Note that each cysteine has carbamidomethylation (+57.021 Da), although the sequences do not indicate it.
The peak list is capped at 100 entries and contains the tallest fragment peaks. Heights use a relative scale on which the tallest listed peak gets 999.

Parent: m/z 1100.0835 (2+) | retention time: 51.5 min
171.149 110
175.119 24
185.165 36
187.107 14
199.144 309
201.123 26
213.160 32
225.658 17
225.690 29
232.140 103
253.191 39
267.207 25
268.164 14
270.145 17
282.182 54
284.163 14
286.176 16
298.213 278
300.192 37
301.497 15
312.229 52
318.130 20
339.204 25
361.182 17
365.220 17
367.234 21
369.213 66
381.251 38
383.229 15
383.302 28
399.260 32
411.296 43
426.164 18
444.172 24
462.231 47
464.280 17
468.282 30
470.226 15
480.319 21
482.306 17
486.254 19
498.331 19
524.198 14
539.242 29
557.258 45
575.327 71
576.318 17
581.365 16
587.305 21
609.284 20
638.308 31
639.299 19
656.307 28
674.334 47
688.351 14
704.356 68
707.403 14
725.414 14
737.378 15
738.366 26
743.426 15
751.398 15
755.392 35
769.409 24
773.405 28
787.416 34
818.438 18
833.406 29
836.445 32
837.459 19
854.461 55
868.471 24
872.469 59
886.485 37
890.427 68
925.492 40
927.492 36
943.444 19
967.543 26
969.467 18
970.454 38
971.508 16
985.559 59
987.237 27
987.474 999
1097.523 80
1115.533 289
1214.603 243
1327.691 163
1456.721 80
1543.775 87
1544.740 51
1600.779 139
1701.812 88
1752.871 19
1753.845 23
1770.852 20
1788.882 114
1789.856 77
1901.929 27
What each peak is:
mz,ion
175.119,y1 +R
232.140,y2 +G
361.182,y3 +E
462.231,y4 +T
704.356,y6 +EL
833.406,y7 +E
890.427,y8 +G
987.474,y9 +P
1115.533,y10 +Q
1214.603,y11 +V
1327.691,y12 +L
1456.721,y13 +E
1543.775,y14 +S
1600.779,y15 +G
1701.812,y16 +T
1788.882,y17 +S
1901.929,y18 +L
199.144,b2 +VV
298.213,b3 +V
411.296,b4 +L
498.331,b5 +S
743.426,b8 +TGS
872.469,b9 +E
985.559,b10 +L
969.467,y9-H2O
970.454,y9-NH3
1097.523,y10-H2O
1770.852,y17-H2O
480.319,b5-H2O
581.365,b6-H2O
725.414,b8-H2O
854.461,b9-H2O
967.543,b10-H2O
171.149,a2
383.302,a4
185.165,int(VL-CO)
201.123,int(LS)
213.160,int(VL)
282.182,int(VLS-H2O)
300.192,int(VLS)
312.229,int(VVL)
399.260,int(VVLS)
Proposed peptide: VVVLSTGSELVQPGEELTEGR
Confidence: very strong, 99%
Formula: C94H159N25O35 | Monoisotopic mass: 2198.1430 Da | Precursor mass error: +4.3 ppm | Matched intensity: 73% | Backbone bonds with an ion: 18 of 20 | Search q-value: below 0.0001 | Order not shown by the fragments: E16-L17

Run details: The sample under study is from Streptomyces peucetius subsp. caesius. Enzyme used for proteolysis: trypsin. The measurements used Q Exactive HF as the mass spectrometer and HCD for fragmentation.